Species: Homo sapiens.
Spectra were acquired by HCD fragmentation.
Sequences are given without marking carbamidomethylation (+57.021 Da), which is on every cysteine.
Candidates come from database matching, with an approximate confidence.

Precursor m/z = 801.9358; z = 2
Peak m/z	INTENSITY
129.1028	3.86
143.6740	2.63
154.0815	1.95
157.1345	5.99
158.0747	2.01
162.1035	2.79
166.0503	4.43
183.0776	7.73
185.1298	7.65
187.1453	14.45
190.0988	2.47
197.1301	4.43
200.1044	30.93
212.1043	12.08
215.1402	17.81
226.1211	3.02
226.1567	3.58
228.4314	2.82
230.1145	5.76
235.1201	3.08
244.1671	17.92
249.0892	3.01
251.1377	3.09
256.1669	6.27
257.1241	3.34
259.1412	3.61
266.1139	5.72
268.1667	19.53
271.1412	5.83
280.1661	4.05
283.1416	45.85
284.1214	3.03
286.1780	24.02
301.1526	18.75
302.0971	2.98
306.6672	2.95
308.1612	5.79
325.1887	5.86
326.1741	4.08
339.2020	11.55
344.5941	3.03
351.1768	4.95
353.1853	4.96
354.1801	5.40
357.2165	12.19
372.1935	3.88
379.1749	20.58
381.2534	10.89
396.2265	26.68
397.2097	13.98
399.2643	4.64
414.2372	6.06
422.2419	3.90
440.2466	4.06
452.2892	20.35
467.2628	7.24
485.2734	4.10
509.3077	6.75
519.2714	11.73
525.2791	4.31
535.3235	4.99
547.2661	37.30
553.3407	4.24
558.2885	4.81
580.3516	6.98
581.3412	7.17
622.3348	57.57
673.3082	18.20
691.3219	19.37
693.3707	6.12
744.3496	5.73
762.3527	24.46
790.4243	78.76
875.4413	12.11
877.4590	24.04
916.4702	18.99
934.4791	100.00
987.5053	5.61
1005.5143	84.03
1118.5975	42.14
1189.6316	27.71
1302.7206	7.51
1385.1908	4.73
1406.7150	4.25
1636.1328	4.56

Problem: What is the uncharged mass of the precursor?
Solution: The calculation (m/z − 1.00728) × 2 returns 1601.857 Da.

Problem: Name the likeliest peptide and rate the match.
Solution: AQTLALAGSPAPSGHPK
Confidence: secure, 99%

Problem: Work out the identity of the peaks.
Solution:
y1-18	129.1028
internal LA-28	157.1345
b2-17	183.0776
internal LA	185.1298
internal TL-28	187.1453
internal TL-18	197.1301
b2	200.1044
internal QT-18	212.1043
internal TL	215.1402
y2-18	226.1567
internal QT	230.1145
internal HP	235.1201
y2	244.1671
internal ALA	256.1669
internal TLA-18	268.1667
b3-18	283.1416
b3-17	284.1214
internal TLA	286.1780
b3	301.1526
internal SPAP	353.1853
internal PSGH	379.1749
b4-18	396.2265
b4-17	397.2097
internal TLAL	399.2643
b4	414.2372
b5-18	467.2628
b5	485.2734
y5	525.2791
internal PAPSGH	547.2661
b6-18	580.3516
y6	622.3348
y7	693.3707
y8	790.4243
y9	877.4590
y10-18	916.4702
y10	934.4791
y11-18	987.5053
y11	1005.5143
y12	1118.5975
y13	1189.6316
y14	1302.7206

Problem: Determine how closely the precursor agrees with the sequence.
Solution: The theoretical value, m/z 801.9336, yields a relative error of +2.8 ppm.

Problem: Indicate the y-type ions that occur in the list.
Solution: y2, y5, y6, y7, y8, y9, y10, y11, y12, y13 and y14.

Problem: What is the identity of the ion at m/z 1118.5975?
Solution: The annotation at m/z 1118.5975 is y12, which stands for the last 12 residues (LAGSPAPSGHPK), charge 1+.

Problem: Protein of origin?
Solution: Opioid growth factor receptor (OGFR, Q9NZT2), residues 476 to 492.